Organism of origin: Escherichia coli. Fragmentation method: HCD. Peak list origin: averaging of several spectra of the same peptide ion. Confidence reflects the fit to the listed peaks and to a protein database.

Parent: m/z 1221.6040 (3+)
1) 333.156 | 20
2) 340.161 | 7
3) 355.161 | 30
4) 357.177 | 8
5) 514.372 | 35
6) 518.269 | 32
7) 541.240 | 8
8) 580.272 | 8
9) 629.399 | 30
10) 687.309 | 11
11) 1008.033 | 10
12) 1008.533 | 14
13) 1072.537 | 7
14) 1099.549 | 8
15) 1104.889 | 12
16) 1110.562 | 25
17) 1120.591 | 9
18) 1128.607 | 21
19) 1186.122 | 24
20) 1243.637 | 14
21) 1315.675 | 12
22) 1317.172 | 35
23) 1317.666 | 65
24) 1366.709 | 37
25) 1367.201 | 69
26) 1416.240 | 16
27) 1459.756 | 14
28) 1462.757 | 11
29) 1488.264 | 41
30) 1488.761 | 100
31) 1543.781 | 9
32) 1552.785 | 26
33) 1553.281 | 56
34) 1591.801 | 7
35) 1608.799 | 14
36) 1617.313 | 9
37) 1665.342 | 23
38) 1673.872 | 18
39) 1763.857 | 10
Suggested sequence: FAN[+0.9840]PQEGSVVFDDQIRGPIEFSNQELDDLIIR (0.98)
Calculated mass: 3661.7900 Da | Explained intensity: 80% | Organism: Escherichia coli
Fragment ions:
1488.761 y26^2 M+1
1367.201 y23^2 M+1
1317.666 y22^2 M+1
1553.281 y27^2 M+1
1488.264 y26^2
1366.709 y23^2
1317.172 y22^2
514.372 y4
355.161 int(PQE)
629.399 y5
1552.785 y27^2
1110.562 y29^3
1186.122 y20^2
1665.342 y29^2
1128.607 y19^2
1416.240 y24^2
1459.756 y25^2
1243.637 y21^2
1008.533 y17^2 M+1
1462.757 y12
1008.033 y17^2
1543.781 y27-18^2
357.177 int(DQI)
541.240 b5-18
1591.801 y13